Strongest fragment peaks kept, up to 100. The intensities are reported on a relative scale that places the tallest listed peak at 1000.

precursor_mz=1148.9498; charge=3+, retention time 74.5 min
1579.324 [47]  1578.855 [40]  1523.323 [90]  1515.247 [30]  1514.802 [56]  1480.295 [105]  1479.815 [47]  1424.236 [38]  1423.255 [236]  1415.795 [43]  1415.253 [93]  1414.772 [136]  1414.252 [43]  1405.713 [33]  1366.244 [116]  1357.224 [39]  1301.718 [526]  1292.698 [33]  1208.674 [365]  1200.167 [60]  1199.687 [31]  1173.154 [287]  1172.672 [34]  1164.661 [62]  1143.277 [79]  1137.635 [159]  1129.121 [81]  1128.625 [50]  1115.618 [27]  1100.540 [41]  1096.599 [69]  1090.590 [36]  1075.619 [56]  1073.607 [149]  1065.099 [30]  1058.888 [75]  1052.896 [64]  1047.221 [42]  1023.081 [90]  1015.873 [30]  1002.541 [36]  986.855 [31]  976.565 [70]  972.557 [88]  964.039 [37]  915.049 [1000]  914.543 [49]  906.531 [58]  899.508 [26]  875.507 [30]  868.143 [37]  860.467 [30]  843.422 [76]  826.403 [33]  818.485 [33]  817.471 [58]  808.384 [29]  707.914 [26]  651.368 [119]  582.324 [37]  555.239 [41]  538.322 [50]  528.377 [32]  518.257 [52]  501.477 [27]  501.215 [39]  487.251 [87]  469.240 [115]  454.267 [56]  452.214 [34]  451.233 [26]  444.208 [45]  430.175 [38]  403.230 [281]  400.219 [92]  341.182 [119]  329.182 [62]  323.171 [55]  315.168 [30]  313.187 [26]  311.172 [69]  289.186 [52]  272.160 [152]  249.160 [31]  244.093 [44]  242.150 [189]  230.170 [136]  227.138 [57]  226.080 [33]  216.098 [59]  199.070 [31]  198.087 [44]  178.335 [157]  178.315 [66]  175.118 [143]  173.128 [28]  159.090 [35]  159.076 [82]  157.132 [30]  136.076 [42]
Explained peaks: b2 (159.08) | imm(W) (159.09) | y1 (175.12) | int QS-H2O (198.09) | int QS (216.10) | int NE-H2O (226.08) | cleaved tag (230.17) | int LQ (242.15) | int NE (244.09) | b3 (272.16) | int LQS-H2O (311.17) | int ALQ (313.19) | int SIN (315.17) | int LQS (329.18) | b4 (400.22) | y3 (403.23) | int NEW (430.18) | int SINE (444.21) | b5-H2O (469.24) | b5 (487.25) | y4 (518.26) | y7++ (538.32) | b6-H2O (582.32) | y9++ (651.37) | y10++ (707.91) | b8-NH3 (826.40) | b8 (843.42) | y5 (875.51) | int PEVTK[TMT6plex]D (899.51) | y12-NH3++ (906.53) | y12++ (915.05) | y13-NH3++ (964.04) | y13++ (972.56) | y6 (976.57) | y14++ (1023.08) | y15-NH3++ (1065.10) | y15++ (1073.61) | y7 (1075.62) | b10 (1100.54) | y16-H2O++ (1128.63) | y16-NH3++ (1129.12) | y16++ (1137.64) | prec-NH3+++ (1143.28) | y17-NH3++ (1164.66) | y17++ (1173.15) | y18-H2O++ (1199.69) | y18-NH3++ (1200.17) | y18++ (1208.67) | y19-H2O++ (1292.70) | y9 (1301.72) | y20-H2O++ (1357.22) | y20++ (1366.24) | y21-H2O++ (1414.25) | y21++ (1423.26) | y22++ (1479.82) | y23-NH3++ (1514.80) | y23++ (1523.32) | y24-NH3++ (1578.86)
Candidate: SALQSINEWAAQTTDGK[TMT6plex]LPEVTK[TMT6plex]DVER, probability 0.99
Modified residues: a TMT 6/10/11-plex tag on K17 and a TMT 6/10/11-plex tag on K23
Calculated monoisotopic mass: 3443.8302 Da
Explained intensity: 75%
Bond coverage: 22 of 26
Source protein: Serpin H1 (SERPINH1, P50454)
Protein positions: 168-194
Order taken from the database: S1-A2, G16-K17, P19-E20, V25-E26

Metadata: Material from Homo sapiens was analysed. The sample: material: cultured cells. Digest: trypsin. The instrument was Orbitrap Fusion Lumos, and the fragmentation method was HCD.